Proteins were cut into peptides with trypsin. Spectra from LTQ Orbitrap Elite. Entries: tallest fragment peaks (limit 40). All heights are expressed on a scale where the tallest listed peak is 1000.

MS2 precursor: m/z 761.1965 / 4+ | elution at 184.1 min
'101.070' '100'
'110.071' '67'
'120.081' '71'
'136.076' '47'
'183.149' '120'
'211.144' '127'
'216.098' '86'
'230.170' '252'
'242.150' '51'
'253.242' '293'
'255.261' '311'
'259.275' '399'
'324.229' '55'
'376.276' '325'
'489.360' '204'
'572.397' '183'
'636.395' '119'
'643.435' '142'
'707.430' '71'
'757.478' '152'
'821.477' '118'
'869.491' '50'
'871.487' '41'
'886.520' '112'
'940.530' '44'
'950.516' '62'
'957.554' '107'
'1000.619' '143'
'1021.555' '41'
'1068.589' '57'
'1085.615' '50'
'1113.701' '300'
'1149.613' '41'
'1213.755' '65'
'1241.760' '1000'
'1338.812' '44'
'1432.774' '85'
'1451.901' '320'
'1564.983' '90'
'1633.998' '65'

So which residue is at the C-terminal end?
Lysine, K.

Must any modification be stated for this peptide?
Yes. Modification(s): a TMT 6/10/11-plex tag on the N-terminus, a TMT 6/10/11-plex tag on K2, oxidation on M19 and a TMT 6/10/11-plex tag on K21.

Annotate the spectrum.
376.276 → y1 +K[TMT6plex]
489.360 → y2 +L
636.395 → y3 +M[Oxidation]
707.430 → y4 +A
821.477 → y5 +N
950.516 → y6 +E
1021.555 → y7 +A
1149.613 → y8 +Q
1000.619 → b5
1113.701 → b6 +L
1241.760 → b7 +Q
1338.812 → b8 +P
1451.901 → b9 +L
1564.983 → b10 +I
572.397 → y3-CH4SO
643.435 → y4-CH4SO
757.478 → y5-CH4SO
886.520 → y6-CH4SO
957.554 → y7-CH4SO
1085.615 → y8-CH4SO
1633.998 → b11-H2O
183.149 → internal PL-CO
211.144 → internal PL
216.098 → internal SQ
242.150 → internal LQ
324.229 → internal PLI
101.070 → Imm-Q
230.170 → whole tag

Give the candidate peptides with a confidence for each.
[TMT6plex]-GK[TMT6plex]LNELQPLISQLQAENAM[Oxidation]LK[TMT6plex] [firm]